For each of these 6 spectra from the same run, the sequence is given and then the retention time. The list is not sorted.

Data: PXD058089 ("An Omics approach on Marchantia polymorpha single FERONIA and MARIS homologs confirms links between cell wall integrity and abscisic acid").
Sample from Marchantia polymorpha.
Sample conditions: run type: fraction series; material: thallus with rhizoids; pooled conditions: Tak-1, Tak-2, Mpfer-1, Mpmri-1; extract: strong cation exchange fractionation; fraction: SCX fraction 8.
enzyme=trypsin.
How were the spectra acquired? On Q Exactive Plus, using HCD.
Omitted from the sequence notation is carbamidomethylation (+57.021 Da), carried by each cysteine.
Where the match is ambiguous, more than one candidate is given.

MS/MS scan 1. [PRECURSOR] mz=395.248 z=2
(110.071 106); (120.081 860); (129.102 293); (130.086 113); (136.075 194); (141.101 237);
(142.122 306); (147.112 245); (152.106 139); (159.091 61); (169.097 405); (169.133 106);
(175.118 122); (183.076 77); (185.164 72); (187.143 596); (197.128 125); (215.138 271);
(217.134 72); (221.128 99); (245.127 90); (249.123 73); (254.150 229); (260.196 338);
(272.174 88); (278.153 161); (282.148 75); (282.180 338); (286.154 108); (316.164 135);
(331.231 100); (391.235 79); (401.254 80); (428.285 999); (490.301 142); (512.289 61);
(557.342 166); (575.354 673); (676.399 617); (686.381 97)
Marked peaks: 147.11 y1 +K, 260.20 y2 +L, 331.23 y3 +A, 428.29 y4 +P, 575.35 y5 +F, 676.40 y6 +T, 215.14 b2 +LT, 129.10 y1-H2O, 130.09 y1-NH3, 197.13 b2-H2O, 512.29 b5-H2O, 187.14 a2, 141.10 internal PA-CO, 169.10 internal PA, 217.13 internal FP-CO, 221.13 internal TF-CO, 245.13 internal FP, 249.12 internal TF, 282.18 internal PAL, 316.16 internal FPA, 120.08 immonium F
Candidates:
1) LTFPALK, probability 99%
Eluted at 72.1 min

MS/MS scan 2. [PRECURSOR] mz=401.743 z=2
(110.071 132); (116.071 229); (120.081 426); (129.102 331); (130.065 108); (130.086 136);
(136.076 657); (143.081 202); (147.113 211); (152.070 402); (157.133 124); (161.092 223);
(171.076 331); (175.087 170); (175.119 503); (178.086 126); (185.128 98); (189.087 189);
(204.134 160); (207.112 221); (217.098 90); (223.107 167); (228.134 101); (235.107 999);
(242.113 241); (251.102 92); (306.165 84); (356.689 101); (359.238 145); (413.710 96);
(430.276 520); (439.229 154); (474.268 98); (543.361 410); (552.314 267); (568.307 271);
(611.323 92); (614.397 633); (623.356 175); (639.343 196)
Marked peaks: 175.12 y1 +R, 359.24 y3 +AL, 430.28 y4 +A, 543.36 y5 +L, 614.40 y6 +A, 189.09 b2 +ST, 171.08 b2-H2O, 242.11 b3-H2O, 161.09 a2
Candidates:
1) STALAALR, probability 99%
Eluted at 41.4 min

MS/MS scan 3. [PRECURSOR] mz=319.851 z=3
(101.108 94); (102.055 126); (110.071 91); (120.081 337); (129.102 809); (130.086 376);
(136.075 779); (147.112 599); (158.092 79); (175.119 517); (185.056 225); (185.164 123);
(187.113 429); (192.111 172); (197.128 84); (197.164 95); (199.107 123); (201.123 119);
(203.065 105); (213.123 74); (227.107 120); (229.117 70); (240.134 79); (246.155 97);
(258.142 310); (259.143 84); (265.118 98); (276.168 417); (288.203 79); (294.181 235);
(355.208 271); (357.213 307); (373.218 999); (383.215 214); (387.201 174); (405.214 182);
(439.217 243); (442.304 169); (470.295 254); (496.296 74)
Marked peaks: 175.12 y1 +R, 276.17 y2 +T, 373.22 y3 +P, 187.11 y3^2+, 357.21 b3 +KLD, 470.30 b4 +L, 158.09 y1-NH3, 259.14 y2-NH3, 355.21 y3-H2O, 101.11 a1, 442.30 a4
Candidates:
1) KLDLDPTR, probability 99%
Eluted at 34.8 min

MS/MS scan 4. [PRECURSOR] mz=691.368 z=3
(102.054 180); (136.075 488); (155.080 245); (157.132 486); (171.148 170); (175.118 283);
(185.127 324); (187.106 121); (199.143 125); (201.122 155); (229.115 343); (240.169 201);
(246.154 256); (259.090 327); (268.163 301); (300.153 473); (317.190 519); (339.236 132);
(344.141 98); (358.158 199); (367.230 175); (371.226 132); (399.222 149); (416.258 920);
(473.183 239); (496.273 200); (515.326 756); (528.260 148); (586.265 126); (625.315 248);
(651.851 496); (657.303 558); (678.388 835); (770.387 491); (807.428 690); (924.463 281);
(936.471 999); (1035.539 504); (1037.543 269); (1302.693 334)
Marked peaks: 175.12 y1 +R, 246.15 y2 +A, 317.19 y3 +A, 416.26 y4 +V, 515.33 y5 +V, 678.39 y6 +Y, 807.43 y7 +E, 936.47 y8 +E, 1035.54 y9 +V, 1302.69 y12 +PGI, 651.85 y12^2+, 185.13 b2 +AL, 300.15 b3 +D, 399.22 b4 +V, 528.26 b5 +E, 657.30 b6 +E, 770.39 b7 +I, 924.46 b9 +PG, 1037.54 b10 +I, 157.13 a2, 371.23 a4, 155.08 internal PG, 171.15 internal VV-CO, 199.14 internal VV, 201.12 internal LD-CO, 229.12 internal LD, 259.09 internal EE, 268.16 internal IPG, 344.14 internal DVE, 358.16 internal VEE, 367.23 internal PGIV, 473.18 internal DVEE, 496.27 internal PGIVE, 625.32 internal PGIVEE, 102.05 immonium E, 136.08 immonium Y
Candidates:
1) ALDVEEIPGIVEEYVVAAR, probability 99%
Eluted at 98.9 min

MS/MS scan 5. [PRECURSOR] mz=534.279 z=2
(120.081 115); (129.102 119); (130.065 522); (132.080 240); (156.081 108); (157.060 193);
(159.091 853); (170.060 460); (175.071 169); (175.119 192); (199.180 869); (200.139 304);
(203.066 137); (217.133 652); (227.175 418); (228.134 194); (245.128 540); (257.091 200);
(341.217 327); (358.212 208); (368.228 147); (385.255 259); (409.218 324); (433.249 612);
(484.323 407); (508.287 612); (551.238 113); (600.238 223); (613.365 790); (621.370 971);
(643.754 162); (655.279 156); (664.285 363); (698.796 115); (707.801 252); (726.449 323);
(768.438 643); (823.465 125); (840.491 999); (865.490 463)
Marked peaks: 175.12 y1 +R, 409.22 y3 +FS, 508.29 y4 +V, 621.37 y5 +L, 768.44 y6 +F, 865.49 y7 +P, 433.25 y7^2+, 203.07 b2 +SD, 175.07 a2, 358.21 internal PFL, 120.08 immonium F
Candidates:
1) SDPFLVFSR, probability 99%
Eluted at 81.7 min

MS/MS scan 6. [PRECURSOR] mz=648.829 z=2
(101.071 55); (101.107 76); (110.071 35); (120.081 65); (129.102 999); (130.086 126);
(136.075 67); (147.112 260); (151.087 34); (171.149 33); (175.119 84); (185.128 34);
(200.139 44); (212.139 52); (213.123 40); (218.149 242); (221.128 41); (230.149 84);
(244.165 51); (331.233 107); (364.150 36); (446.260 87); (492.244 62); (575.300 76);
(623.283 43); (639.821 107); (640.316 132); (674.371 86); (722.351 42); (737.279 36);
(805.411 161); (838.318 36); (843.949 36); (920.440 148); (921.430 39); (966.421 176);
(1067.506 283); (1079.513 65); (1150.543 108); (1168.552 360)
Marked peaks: 147.11 y1 +K, 218.15 y2 +A, 331.23 y3 +I, 446.26 y4 +D, 575.30 y5 +E, 674.37 y6 +V, 805.41 y7 +M, 920.44 y8 +D, 1067.51 y9 +F, 1168.55 y10 +T, 230.15 b2 +KT, 492.24 b4 +FD, 623.28 b5 +M, 722.35 b6 +V, 966.42 b8 +ED, 1079.51 b9 +I, 1150.54 b10 +A, 129.10 y1-H2O, 130.09 y1-NH3, 200.14 y2-H2O, 212.14 b2-H2O, 213.12 b2-NH3, 101.11 a1, 639.82 parent-H2O^2+, 640.32 parent-NH3^2+, 185.13 internal IA, 364.15 internal TFD, 120.08 immonium F
Candidates:
1) KTFDMVEDIAK, probability 99%
Eluted at 64.1 min